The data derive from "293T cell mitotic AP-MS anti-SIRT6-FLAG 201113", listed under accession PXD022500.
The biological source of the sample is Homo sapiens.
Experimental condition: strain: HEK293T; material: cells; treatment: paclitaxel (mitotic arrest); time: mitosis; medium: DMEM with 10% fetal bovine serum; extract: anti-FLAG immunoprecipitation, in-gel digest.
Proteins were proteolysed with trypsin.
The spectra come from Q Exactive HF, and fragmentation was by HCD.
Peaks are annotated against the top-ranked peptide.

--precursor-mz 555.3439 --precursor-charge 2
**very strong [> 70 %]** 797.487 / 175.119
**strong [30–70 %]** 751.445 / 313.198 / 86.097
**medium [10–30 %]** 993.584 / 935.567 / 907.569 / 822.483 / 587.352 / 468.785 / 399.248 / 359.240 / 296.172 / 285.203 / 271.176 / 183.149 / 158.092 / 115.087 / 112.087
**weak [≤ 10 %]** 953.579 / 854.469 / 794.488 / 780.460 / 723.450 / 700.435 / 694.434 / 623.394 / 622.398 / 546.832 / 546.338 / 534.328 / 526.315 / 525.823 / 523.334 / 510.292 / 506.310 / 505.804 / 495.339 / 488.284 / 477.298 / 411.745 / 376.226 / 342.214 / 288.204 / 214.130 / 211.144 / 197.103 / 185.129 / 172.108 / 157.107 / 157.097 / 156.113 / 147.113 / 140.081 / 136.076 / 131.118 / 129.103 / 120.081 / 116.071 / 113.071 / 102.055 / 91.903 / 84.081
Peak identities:
y1+ 175.12
y2+ 288.20
y3+ 359.24
y4+ 488.28
y5+ 587.35
y6+ 700.44
y7+ 797.49
y7++ 399.25
y8++ 477.30
y9++ 505.80
b2+ 157.10
b3+ 313.20
b5+ 523.33
b6+ 622.40
b7+ 751.45
b7++ 376.23
b8+ 822.48
b8++ 411.75
b9+ 935.57
y1-H2O+ 157.11
y1-NH3+ 158.09
y2-NH3+ 271.18
y3-NH3+ 342.21
y7-NH3+ 780.46
y8-NH3++ 468.79
y9-NH3+ 993.58
b3-NH3+ 296.17
b5-NH3+ 506.31
a2+ 129.10
a3+ 285.20
a5+ 495.34
a7+ 723.45
a8+ 794.49
a9+ 907.57
p-H2O++ 546.34
p-NH3++ 546.83
internal PI-CO 183.15
internal AL 185.13
internal PI 211.14
internal GR 214.13
internal PIVEA 510.29
immonium L/I 86.10
immonium E 102.06
immonium R-NH3 112.09
Interpretation: VGRPIVEALR
Probability: 0.99
Calculated monoisotopic mass: 1108.6717 Da
Share of listed intensity explained: 87%
Cleavages seen: 9 of 9
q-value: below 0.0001
Protein's organism: Homo sapiens
Neutral mass: 1108.673 Da